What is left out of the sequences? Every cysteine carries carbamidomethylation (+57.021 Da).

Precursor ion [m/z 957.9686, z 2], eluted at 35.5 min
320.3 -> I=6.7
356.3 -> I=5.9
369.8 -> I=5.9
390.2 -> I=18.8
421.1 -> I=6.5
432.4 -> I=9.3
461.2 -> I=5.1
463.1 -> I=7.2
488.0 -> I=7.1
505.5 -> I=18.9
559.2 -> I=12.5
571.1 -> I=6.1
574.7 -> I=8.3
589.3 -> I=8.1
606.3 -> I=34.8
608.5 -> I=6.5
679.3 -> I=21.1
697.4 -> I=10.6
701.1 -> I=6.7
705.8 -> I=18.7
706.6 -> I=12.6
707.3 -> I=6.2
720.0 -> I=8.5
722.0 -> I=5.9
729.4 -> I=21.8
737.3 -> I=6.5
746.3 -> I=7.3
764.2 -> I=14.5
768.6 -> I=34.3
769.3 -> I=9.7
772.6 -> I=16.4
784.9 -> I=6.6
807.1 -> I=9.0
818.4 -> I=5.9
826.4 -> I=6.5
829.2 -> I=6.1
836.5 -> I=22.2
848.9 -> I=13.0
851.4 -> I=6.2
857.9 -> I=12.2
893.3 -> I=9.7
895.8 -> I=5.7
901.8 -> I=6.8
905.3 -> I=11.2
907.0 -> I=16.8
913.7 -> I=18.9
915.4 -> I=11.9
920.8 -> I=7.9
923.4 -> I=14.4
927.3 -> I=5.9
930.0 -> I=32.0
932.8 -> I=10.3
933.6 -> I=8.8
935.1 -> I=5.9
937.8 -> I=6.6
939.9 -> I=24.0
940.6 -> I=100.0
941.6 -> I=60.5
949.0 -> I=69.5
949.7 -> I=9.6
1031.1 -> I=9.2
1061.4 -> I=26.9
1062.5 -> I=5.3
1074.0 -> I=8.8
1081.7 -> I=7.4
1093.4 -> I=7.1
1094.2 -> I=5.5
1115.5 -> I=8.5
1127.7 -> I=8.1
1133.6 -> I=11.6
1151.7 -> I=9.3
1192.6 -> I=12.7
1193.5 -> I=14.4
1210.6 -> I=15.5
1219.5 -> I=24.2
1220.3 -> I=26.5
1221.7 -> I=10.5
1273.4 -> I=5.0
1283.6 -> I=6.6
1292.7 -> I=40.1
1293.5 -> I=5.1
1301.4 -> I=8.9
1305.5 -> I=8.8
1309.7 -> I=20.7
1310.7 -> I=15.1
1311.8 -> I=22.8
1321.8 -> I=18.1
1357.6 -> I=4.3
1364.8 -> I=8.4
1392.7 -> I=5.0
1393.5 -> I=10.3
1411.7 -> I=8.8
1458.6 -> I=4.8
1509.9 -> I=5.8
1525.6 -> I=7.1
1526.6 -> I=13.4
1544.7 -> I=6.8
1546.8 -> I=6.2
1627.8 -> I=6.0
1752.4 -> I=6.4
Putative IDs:
#1 EAGLSHTSAEQVVTDNEK: 0.99
Backbone bonds with an ion: 9 of 17
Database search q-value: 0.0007
Neutral mass: 1913.923 Da
Annotation: y3 at 390.2 | y4 at 505.5 | y5-NH3 at 589.3 | y5 at 606.3 | y13^2 at 729.4 | a9 at 826.4 | b9-H2O at 836.5 | y16^2 at 857.9 | y8-NH3 at 915.4 | prec-H2O^2 at 949.0 | y9 at 1061.4 | y9 isotope at 1062.5 | b11-H2O at 1093.4 | b11-H2O isotope at 1094.2 | y10-NH3 at 1115.5 | b12-H2O at 1192.6 | b12-NH3 at 1193.5 | b12 at 1210.6 | y11 at 1219.5 | b13-NH3 at 1292.7 | b13-NH3 isotope at 1293.5 | b13 at 1309.7 | b13 isotope at 1310.7 | b14-H2O at 1392.7 | b14-NH3 at 1393.5 | b15 at 1525.6 | y14 at 1544.7

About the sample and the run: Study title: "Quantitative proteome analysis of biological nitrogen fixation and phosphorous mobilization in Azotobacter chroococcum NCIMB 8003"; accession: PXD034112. Sample conditions: organism: Azotobacter chroococcum; strain: NCIMB 8003; material: cells. Digested with trypsin. Spectra were acquired by CID fragmentation; the instrument was Orbitrap Fusion. Fragment tolerance: 0.5 m/z.